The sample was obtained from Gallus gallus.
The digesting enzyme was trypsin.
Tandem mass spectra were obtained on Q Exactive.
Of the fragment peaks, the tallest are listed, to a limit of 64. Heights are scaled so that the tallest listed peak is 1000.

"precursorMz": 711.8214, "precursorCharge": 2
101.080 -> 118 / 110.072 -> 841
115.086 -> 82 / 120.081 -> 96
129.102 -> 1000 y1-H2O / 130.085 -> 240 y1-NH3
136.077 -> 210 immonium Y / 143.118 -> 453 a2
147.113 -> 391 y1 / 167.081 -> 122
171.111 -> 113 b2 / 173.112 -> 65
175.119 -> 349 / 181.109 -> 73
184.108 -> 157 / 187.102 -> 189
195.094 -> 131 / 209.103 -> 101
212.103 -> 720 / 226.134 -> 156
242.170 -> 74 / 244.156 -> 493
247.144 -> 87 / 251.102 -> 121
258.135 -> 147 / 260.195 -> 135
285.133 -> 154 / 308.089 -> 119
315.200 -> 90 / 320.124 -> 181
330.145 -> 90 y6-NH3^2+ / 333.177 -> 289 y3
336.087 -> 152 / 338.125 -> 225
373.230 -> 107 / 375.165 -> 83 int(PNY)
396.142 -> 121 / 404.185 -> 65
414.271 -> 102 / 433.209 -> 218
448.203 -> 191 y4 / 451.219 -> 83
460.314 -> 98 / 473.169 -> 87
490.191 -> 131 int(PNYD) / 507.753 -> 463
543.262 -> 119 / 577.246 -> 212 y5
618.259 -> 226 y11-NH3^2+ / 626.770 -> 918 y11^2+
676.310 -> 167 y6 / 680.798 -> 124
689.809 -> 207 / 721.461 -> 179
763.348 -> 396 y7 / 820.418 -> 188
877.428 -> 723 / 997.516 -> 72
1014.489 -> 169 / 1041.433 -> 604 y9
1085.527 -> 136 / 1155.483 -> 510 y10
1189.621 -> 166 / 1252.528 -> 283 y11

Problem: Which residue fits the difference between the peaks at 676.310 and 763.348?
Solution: It works out to 87.038, which fits serine (S) (residue mass 87.032).

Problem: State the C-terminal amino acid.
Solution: That is lysine (K).

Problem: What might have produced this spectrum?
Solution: {"AVPNYDSVEDGEK": "99%"}

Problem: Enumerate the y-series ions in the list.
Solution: y1, y3, y4, y5, y6, y7, y9, y10 and y11.

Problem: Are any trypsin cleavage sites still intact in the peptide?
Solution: No.